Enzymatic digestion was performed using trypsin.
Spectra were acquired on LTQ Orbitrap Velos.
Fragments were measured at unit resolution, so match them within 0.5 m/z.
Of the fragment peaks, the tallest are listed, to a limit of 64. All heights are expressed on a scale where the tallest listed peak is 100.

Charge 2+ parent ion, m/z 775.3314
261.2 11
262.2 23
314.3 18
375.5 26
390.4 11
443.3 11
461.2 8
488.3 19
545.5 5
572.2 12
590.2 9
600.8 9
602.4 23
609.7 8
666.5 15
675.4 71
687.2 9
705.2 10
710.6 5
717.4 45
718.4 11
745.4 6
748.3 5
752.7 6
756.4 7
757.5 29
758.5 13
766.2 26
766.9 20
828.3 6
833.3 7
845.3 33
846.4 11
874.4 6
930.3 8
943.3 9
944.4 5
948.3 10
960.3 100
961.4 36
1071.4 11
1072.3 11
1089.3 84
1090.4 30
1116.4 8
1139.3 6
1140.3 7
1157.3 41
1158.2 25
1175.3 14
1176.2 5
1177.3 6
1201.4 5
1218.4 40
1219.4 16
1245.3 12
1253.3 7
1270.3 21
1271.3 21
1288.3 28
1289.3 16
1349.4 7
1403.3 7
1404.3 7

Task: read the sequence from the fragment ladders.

In neutral form, the 2+ precursor at m/z 775.3314 has a mass of 1548.648 Da.

y series (read from the C-terminus; start 19.018, water plus a proton):
y2 262.2: +243.2 = a mass that would fit D + K/Q, or E + N, or G + W, or R + S
y4 488.3: +226.1 = a mass that would fit E + P, or L/I + L/I
y5 602.4: +114.1 = N
y6 717.4: +115.0 = D
y7 845.3: +127.9 = K/Q
y8 960.3: +115.0 = D
y9 1089.3: +129.0 = E
y10 1218.4: +129.1 = E
y11 1349.4: +131.0 = M
From the final y ion to the full peptide (MH+): 200.3 = a mass that would fit A + E, or L/I + S, or T + V

With a proton (1.007) as the starting point, the b ladder from the N-terminus reads:
b(n) 461.2: +460.2 = residues left unassigned
b(n) 590.2: +129.0 = E
b(n) 705.2: +115.0 = D
b(n) 833.3: +128.1 = K/Q
b(n) 948.3: +115.0 = D
b(n) 1175.3: +227.0 = a mass that would fit A + R, or K/Q + V, or L/I + N
b(n) 1288.3: +113.0 = L/I
b(n) 1403.3: +115.0 = D
How far from the last b ion to MH+ minus water? 128.3 = K/Q

Across the two ladders, b 1175.3 to the complement of y 488.3: 112.9 = L/I

Partial sequence: <200.3>MEED(K/Q)DNLLD(K/Q). Each L may be isoleucine.

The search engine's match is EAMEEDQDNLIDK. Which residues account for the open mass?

200.3: EA, 200.080 by calculation
The whole peptide comes to 1548.661 Da, against 1548.648 measured.

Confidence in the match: 90%
What each peak is:
| m/z | ion |
|---|---|
| 262.2 | y2 |
| 461.2 | b4 |
| 488.3 | y4 |
| 545.5 | y9^2 |
| 572.2 | b5-18 |
| 590.2 | b5 |
| 600.8 | y10-18^2 |
| 602.4 | y5 |
| 609.7 | y10^2 |
| 675.4 | y11^2 |
| 687.2 | b6-18 |
| 705.2 | b6 |
| 710.6 | y12^2 |
| 717.4 | y6 |
| 718.4 | y6 M+1 |
| 766.2 | precursor-18^2 |
| 828.3 | y7-17 |
| 833.3 | b7 |
| 845.3 | y7 |
| 846.4 | y7 M+1 |
| 930.3 | b8-18 |
| 943.3 | y8-17 |
| 944.4 | y8-17 M+1 |
| 948.3 | b8 |
| 960.3 | y8 |
| 961.4 | y8 M+1 |
| 1071.4 | y9-18 |
| 1072.3 | y9-17 |
| 1089.3 | y9 |
| 1090.4 | y9 M+1 |
| 1157.3 | b10-18 |
| 1158.2 | b10-18 M+1 |
| 1175.3 | b10 |
| 1176.2 | b10 M+1 |
| 1201.4 | y10-17 |
| 1218.4 | y10 |
| 1219.4 | y10 M+1 |
| 1270.3 | b11-18 |
| 1271.3 | b11-18 M+1 |
| 1288.3 | b11 |
| 1289.3 | b11 M+1 |
| 1349.4 | y11 |
| 1403.3 | b12 |
| 1404.3 | b12 M+1 |